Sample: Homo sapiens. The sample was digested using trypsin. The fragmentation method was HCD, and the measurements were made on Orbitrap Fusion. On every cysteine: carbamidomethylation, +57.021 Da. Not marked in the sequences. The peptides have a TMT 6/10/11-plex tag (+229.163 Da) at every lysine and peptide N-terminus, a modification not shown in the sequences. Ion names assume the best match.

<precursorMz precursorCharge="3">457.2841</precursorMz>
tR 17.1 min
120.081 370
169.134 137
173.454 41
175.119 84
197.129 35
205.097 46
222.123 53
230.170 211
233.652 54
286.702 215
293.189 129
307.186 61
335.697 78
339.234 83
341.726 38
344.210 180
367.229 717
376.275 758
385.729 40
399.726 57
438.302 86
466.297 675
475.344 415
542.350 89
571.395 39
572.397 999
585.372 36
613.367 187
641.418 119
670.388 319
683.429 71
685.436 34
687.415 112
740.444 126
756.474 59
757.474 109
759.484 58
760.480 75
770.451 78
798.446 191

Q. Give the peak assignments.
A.
- F immonium, 120.081
- int. PV-CO, 169.134
- int. PV, 197.129
- int. FG, 205.097
- tag ion, 230.170
- b2^2, 233.652
- y3^2, 286.702
- b3^2, 307.186
- b4^2, 335.697
- a1, 339.234
- b1, 367.229
- y1, 376.275
- b5^2, 399.726
- a2, 438.302
- b2, 466.297
- y2, 475.344
- y3, 572.397
- a3, 585.372
- b3, 613.367
- b4, 670.388
- y4-NH3, 683.429
- y5-NH3, 740.444
- y5, 757.474
- a5, 770.451
- b5, 798.446

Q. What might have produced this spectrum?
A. HVFGQPVK
Conf.: 99%

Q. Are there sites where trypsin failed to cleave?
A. It has none.